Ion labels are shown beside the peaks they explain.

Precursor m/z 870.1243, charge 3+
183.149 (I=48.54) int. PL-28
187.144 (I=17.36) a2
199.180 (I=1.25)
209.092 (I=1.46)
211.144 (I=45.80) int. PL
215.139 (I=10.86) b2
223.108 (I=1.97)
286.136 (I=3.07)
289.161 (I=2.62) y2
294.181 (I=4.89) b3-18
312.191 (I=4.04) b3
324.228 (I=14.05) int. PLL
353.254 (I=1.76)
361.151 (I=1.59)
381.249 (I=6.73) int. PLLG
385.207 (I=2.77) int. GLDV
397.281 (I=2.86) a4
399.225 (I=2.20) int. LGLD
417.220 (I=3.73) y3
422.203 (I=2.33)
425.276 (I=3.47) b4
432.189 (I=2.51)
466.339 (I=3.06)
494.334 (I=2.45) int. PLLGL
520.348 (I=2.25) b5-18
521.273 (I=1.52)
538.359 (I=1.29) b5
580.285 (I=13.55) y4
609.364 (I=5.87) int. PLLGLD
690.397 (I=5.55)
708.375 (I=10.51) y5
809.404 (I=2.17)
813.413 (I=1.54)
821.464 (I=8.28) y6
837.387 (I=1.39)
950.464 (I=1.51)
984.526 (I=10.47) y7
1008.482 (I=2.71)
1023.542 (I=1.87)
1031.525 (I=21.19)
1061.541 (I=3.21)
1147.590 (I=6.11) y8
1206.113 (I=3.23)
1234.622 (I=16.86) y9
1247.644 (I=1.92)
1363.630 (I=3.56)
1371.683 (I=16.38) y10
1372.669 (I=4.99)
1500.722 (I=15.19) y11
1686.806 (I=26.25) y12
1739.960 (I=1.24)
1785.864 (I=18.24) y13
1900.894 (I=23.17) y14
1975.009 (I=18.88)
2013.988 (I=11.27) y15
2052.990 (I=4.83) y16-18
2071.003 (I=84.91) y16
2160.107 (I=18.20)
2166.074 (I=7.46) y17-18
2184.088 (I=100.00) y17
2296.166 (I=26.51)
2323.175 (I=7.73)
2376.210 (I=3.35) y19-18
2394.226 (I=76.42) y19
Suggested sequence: LTPLLGLDVWEHSYYLKYQNR (prob. 99%)
Chemical formula: C123H182N30O33; Intensity explained: 81%; Bonds covered: 18 of 20; Precursor neutral mass: 2607.351 Da

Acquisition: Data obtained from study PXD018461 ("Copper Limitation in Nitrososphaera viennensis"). The sample was sourced from Nitrososphaera viennensis EN76. Experimental condition: strain: EN76; material: cells; treatment: copper limitation (TETA chelator); time: 13 days; extract: TRIzol protein extract. Proteins were subjected to digestion with trypsin. Recorded on Q Exactive Plus. Peaks come from MaxQuant's processed lists, in which most multiply charged fragments are given as 1+.